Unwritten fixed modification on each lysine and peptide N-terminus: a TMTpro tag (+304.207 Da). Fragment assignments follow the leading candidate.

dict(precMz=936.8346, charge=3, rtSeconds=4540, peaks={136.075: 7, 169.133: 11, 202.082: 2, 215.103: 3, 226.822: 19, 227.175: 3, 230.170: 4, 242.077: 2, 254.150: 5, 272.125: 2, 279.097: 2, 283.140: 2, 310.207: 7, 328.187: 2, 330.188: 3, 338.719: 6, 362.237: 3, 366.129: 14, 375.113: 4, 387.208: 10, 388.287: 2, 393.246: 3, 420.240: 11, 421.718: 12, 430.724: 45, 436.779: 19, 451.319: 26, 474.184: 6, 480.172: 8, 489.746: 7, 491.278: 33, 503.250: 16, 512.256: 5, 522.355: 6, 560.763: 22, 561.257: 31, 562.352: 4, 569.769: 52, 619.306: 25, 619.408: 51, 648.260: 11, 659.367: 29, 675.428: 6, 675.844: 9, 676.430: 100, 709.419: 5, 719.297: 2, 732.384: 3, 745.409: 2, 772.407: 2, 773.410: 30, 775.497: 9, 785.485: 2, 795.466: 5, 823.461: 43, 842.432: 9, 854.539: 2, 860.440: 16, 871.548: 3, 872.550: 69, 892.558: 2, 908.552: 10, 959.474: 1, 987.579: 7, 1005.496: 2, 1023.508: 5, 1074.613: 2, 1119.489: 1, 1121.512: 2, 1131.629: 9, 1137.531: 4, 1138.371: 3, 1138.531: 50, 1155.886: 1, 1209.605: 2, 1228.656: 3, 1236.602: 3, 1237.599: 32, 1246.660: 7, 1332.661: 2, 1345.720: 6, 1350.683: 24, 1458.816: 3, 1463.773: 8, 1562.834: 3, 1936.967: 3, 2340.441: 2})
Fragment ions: 451.319 is y1+, 522.355 is y2+, 619.408 is y3+, 310.207 is y3++, 676.430 is y4+, 338.719 is y4++, 775.497 is y5+, 872.550 is y6+, 436.779 is y6++, 987.579 is y7+, 1074.613 is y8+, 1131.629 is y9+, 1246.660 is y10+, 1345.720 is y11+, 1458.816 is y12+, 420.240 is b1+, 491.278 is b2+, 659.367 is b4+, 773.410 is b5+, 860.440 is b6+, 1023.508 is b7+, 1138.531 is b8+, 1237.599 is b9+, 1350.683 is b10+, 1463.773 is b11+, 1562.834 is b12+, 1228.656 is y10-H2O+, 842.432 is b6-H2O+, 1005.496 is b7-H2O+, 1121.512 is b8-NH3+, 1209.605 is a9+, 202.082 is int NS, 215.103 is int DV, 227.175 is int II, 254.150 is int PVG, 272.125 is int VDG, 279.097 is int YD, 283.140 is int APN, 328.187 is int DVI, 366.129 is int SYD, 375.113 is int DGSD, 480.172 is int NSYD, 136.075 is imm Y
Peptide candidates:
1. DAAPNSYDVIIVDGSDPVGPAK (favoured, 75%)
2. DAPANSYDVIIVDGSDPVGPAK (outside chance, 10%)
Another sequence also explains some of the peaks.

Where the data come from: Digestion: trypsin. Acquisition was done on Orbitrap Fusion Lumos.